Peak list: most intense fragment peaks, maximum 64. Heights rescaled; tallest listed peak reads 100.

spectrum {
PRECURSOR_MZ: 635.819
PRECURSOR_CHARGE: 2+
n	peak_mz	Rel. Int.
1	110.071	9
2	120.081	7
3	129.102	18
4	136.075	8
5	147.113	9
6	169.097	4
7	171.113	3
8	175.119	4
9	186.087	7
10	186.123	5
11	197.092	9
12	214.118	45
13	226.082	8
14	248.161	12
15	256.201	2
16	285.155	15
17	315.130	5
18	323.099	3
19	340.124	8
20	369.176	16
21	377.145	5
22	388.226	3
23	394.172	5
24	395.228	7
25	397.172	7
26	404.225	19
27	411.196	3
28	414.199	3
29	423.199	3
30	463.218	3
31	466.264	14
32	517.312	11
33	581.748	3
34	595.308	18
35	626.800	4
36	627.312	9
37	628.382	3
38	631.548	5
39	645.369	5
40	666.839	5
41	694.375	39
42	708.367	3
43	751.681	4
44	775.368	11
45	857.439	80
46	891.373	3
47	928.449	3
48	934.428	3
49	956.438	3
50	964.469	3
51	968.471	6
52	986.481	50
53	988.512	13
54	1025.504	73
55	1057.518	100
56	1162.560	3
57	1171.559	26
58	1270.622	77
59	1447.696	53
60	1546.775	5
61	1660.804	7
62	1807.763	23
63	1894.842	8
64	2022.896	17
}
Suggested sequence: none found
Precursor neutral mass: 1269.623 Da

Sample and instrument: The peptides come from proteins digested with trypsin. Instrument | Orbitrap Fusion Lumos. Multiply charged fragments may be listed at their singly charged m/z, since the data were charge-deconvoluted.